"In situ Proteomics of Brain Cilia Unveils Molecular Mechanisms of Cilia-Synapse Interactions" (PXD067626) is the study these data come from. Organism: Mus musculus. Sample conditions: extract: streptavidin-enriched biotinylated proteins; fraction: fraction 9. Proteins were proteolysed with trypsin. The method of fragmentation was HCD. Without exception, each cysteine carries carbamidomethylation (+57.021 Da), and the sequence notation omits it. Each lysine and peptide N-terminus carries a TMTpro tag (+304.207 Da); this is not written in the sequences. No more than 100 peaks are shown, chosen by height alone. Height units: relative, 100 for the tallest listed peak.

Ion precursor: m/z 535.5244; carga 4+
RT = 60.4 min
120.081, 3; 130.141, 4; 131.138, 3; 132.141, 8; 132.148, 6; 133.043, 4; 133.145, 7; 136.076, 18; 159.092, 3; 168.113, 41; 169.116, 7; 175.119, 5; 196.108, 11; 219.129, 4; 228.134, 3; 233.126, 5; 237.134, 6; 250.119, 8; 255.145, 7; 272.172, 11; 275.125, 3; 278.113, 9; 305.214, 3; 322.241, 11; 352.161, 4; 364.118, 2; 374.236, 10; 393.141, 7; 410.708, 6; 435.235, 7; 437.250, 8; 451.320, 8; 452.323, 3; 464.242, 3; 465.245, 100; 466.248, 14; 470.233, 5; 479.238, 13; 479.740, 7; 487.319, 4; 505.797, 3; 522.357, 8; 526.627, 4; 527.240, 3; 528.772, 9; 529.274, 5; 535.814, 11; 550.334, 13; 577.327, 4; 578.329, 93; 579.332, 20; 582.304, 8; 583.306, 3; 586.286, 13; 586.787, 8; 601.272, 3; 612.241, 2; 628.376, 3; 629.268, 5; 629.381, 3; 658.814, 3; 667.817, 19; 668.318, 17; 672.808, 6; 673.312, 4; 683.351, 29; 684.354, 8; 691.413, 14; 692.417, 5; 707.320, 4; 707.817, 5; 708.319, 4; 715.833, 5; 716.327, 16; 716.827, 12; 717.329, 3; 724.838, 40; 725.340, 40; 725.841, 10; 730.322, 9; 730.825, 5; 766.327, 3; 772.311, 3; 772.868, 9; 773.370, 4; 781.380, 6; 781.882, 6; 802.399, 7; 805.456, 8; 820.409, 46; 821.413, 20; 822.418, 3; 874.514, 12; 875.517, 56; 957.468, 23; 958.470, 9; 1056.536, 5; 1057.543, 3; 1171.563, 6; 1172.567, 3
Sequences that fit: {"CLLNYDVHHTFYPR": "near certain, 99%"}
Elemental formula: C92[13C]7H144N24[15N]2O25S
Monoisotopic mass: 2138.0692 Da
Precursor error: -0.3 ppm
Intensity explained: 75%
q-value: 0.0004
Protein: 5'-nucleotidase domain-containing protein 3 (Nt5dc3, Q3UHB1)
Organism: Mus musculus
Measured neutral mass: 2138.068 Da
Peptide ends: one end was not made by the enzyme
Residues the ladder does not order: none
Peak labels:
175.12: y1 +R
272.17: y2 +P
435.24: y3 +Y
582.30: y4 +F
683.35: y5 +T
820.41: y6 +H
410.71: y6^2+
957.47: y7 +H
479.24: y7^2+
1056.54: y8 +V
528.77: y8^2+
1171.56: y9 +D
586.29: y9^2+
667.82: y10^2+ +Y
724.84: y11^2+ +N
781.38: y12^2+ +L
465.25: b1 +C
578.33: b2 +L
691.41: b3 +L
805.46: b4 +N
255.15: y2-NH3
802.40: y6-H2O
470.23: y7-H2O^2+
658.81: y10-H2O^2+
715.83: y11-H2O^2+
716.33: y11-NH3^2+
772.87: y12-NH3^2+
437.25: a1
550.33: a2
228.13: internal LN
237.13: internal VH
250.12: internal NY-CO
275.13: internal HH
278.11: internal NY
352.16: internal DVH
393.14: internal NYD
120.08: imm. F
133.04: imm. C(cam)
136.08: imm. Y
305.21: whole tag
130.14: reporter
131.14: reporter
132.14: reporter
132.15: reporter
133.15: reporter
466.25: b1 13C
479.74: y7^2+ 13C
529.27: y8^2+ 13C
579.33: b2 13C
583.31: y4 13C
586.79: y9^2+ 13C
668.32: y10^2+ 13C
684.35: y5 13C
692.42: b3 13C
716.83: y11-NH3^2+ 13C
717.33: y11-NH3^2+ 13C2
725.34: y11^2+ 13C
725.84: y11^2+ 13C2
773.37: y12-NH3^2+ 13C
781.88: y12^2+ 13C
821.41: y6 13C
822.42: y6 13C2
958.47: y7 13C
1057.54: y8 13C
1172.57: y9 13C